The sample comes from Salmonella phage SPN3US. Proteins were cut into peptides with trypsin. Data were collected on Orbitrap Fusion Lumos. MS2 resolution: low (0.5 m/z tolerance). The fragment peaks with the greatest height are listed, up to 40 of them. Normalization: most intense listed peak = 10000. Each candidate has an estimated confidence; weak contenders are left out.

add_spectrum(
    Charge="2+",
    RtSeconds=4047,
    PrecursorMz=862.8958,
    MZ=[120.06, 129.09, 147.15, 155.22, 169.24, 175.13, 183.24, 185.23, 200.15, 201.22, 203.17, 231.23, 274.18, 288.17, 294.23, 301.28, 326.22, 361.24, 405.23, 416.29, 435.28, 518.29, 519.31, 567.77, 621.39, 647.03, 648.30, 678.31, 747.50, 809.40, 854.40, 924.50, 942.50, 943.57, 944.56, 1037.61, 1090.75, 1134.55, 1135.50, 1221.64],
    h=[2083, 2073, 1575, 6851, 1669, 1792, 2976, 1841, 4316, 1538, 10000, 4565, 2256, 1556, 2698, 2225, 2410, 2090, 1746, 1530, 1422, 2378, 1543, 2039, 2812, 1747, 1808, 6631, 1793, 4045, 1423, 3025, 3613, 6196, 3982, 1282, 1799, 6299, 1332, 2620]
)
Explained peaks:
| m/z | ion |
|---|---|
| 147.15 | y1 |
| 294.23 | y2 |
| 621.39 | y5 |
| 678.31 | y6 |
| 809.40 | y7 |
| 924.50 | y8 |
| 1037.61 | y9 |
| 1134.55 | y10 |
| 567.77 | y10++ |
| 1221.64 | y11 |
| 231.23 | b2 |
| 129.09 | y1-H2O |
| 405.23 | y3-H2O |
| 203.17 | a2 |
| 361.24 | a4 |
| 120.06 | imm(F) |
| 1135.50 | y10 M+1 |
Putative peptide: VMTGDSPLDMGPTEFK
Estimated confidence: 99%
PTMs: none; Formula: C74H117N17O26S2; Error: -1.5 ppm; Share of listed intensity explained: 49%; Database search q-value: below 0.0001; Neutral mass: 1723.777 Da; Order not shown by the fragments: V1-M2, T3-D5, P12-E14